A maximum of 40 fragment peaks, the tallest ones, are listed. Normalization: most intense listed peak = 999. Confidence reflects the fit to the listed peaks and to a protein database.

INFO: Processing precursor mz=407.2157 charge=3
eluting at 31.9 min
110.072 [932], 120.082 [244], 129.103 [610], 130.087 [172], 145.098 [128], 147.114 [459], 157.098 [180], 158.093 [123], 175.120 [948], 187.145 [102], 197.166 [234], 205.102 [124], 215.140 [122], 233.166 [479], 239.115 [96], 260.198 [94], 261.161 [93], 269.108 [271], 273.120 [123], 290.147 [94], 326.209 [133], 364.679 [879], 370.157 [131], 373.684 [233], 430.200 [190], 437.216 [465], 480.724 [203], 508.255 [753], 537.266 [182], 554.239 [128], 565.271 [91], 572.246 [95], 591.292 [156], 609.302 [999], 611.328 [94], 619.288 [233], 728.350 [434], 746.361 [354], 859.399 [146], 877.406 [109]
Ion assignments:
110.072,immonium H
120.082,immonium F
158.093,y1-NH3
175.120,y1
187.145,int(LT-CO)
215.140,int(LT)
239.115,int(HT)
269.108,int(MH)
273.120,y2-NH3
290.147,y2
326.209,b3-NH3
364.679,y6-H2O++
370.157,int(TMH)
373.684,y6++
430.200,y7-H2O++
437.216,y3
480.724,y8-H2O++
508.255,y4
537.266,y9-H2O++
591.292,y5-H2O
609.302,y5
728.350,y6-H2O
746.361,y6
859.399,y7-H2O
877.406,y7
Best candidate: KLTMHTAFDR
ID confidence: almost certain, 99%
Molecular formula: C53H86N16O15S; Precursor mass error: +6.0 ppm; Bonds covered: 7 of 9; Protein match: WD repeat and FYVE domain-containing protein 3 (WDFY3, Q8IZQ1); Stretches of unproven order: K1-T3

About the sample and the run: The sample under study is from Homo sapiens. Precursor fragmentation: HCD.